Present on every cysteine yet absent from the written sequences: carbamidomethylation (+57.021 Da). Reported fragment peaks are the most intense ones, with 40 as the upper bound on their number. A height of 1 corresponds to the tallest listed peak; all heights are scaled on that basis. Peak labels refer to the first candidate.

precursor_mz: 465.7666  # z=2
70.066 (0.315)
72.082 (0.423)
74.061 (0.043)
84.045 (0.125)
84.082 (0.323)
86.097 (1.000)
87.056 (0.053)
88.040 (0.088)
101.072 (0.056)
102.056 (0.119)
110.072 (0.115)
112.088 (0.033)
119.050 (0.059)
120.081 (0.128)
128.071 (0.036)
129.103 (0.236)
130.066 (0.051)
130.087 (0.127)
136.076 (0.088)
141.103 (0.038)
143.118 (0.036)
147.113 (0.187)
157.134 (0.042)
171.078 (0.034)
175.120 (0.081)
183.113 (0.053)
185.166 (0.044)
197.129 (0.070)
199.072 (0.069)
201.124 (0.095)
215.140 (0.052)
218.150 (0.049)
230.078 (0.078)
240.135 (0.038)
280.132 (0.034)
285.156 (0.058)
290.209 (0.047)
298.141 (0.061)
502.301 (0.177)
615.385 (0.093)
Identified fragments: y1 +K = 147.113, y2 +A = 218.150, y5 +GNL = 502.301, y6 +L = 615.385, y1-H2O = 129.103, y1-NH3 = 130.087, y2-NH3 = 201.124, b2-H2O = 199.072, b3-H2O = 298.141, a1 = 102.056, internal LGN = 285.156, imm(V) = 72.082, imm(E-H2O) = 84.045, imm(K-NH3) = 84.082, imm(L/I) = 86.097, imm(N) = 87.056
Sequence: ESVLGNLAK
Estimated probability: 0.99
Lower-ranked matches: nothing close
Modifications: none
Chemical formula: C40H71N11O14
Monoisotopic mass: 929.5182 Da
Bonds covered: 4 of 8
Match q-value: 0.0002
Taxon: Homo sapiens
Observed mass: 929.519 Da
Order not shown by the fragments: E1-V3, G5-L7

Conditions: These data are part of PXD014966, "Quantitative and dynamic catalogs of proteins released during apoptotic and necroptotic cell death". The sample was obtained from Homo sapiens. Experimental condition: time: 7 h; method: label-free. Protease: trypsin. For these spectra the fragmentation method was HCD.